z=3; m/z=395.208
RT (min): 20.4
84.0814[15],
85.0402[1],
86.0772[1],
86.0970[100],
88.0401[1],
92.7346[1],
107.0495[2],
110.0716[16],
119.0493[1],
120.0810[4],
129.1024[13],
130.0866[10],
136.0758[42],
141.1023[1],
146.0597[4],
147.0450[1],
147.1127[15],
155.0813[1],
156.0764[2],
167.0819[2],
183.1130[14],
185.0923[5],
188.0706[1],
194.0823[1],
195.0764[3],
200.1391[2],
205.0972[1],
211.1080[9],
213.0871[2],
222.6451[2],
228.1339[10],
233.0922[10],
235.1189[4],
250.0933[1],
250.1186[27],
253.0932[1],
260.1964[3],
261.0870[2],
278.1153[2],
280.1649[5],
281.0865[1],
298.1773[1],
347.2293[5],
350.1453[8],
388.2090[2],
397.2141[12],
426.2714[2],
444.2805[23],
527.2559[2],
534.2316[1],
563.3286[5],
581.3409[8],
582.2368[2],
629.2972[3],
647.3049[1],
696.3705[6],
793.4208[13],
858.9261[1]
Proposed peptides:
- LNYPDHPSLK [near certain, 99%]
Calculated monoisotopic mass: 1182.6033 Da; Intensity explained: 85%; Backbone bonds with an ion: 8 of 9; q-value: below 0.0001; Order not shown by the fragments: L1-N2
Identified fragments:
86.0970 imm. L/I
136.0758 imm. Y
250.1186 int(NY-CO)
444.2805 y4
110.0716 imm. H
147.1127 y1
84.0814 imm. K-NH3
129.1024 y1-H2O
793.4208 y7
397.2141 y7^2+
228.1339 b2
130.0866 y1-NH3
211.1080 b2-NH3
581.3409 y5
350.1453 int(PDH)
696.3705 y6
347.2293 y3
185.0923 int(PS)
563.3286 y5-H2O
280.1649 int(PSL-H2O)
235.1189 int(HP)
260.1964 y2
527.2559 y9-NH3^2+
167.0819 int(PS-H2O)
426.2714 y4-H2O
388.2090 y7-H2O^2+
200.1391 a2
222.6451 y4^2+
278.1153 int(NY)
213.0871 int(PD)
253.0932 int(DH)
534.2316 int(PDHPS)
88.0401 imm. D
298.1773 int(PSL)

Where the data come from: Protease: trypsin. Instrument | Q Exactive.